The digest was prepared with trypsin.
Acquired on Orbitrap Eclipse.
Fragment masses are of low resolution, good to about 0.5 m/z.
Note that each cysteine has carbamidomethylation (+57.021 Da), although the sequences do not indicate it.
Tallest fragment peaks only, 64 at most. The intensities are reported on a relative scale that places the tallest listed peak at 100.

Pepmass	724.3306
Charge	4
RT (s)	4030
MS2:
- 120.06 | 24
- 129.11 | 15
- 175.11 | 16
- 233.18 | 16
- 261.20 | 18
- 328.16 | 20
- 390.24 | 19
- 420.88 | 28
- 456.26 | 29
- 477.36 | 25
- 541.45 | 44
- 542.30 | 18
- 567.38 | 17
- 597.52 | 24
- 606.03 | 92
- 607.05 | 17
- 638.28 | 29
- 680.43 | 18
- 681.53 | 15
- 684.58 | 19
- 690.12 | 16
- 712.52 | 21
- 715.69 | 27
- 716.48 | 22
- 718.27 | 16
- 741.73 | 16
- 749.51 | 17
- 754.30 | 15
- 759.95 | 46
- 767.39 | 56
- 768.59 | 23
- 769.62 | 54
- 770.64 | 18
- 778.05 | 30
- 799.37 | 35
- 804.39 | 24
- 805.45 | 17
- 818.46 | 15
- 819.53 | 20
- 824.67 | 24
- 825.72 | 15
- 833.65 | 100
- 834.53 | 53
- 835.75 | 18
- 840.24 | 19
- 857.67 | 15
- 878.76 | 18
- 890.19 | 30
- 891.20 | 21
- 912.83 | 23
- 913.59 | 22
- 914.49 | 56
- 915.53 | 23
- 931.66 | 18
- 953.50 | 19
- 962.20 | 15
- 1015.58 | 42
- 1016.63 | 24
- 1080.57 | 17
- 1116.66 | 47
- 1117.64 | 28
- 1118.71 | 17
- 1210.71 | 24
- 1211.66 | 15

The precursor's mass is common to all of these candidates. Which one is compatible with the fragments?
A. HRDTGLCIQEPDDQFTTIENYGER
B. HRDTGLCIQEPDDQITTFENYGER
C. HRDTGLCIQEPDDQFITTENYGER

B, which is HRDTGLCIQEPDDQITTFENYGER. The matched b and y ions number 14 for A, 18 for B and 14 for C.

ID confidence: 99%
Explained peaks:
imm(F): 120.06
y1: 175.11
b7++: 420.88
b8++: 477.36
b9++: 541.45
b5: 567.38
b10++: 606.03
y5: 638.28
b6: 680.43
y6: 767.39
y6 isotope: 768.59
b13++: 769.62
b14-H2O++: 824.67
b14++: 833.65
b15++: 890.19
y7: 914.49
y7 isotope: 915.53
b16-H2O++: 931.66
b8: 953.50
y8: 1015.58
y8 isotope: 1016.63
y9: 1116.66
y9 isotope: 1117.64
b10: 1210.71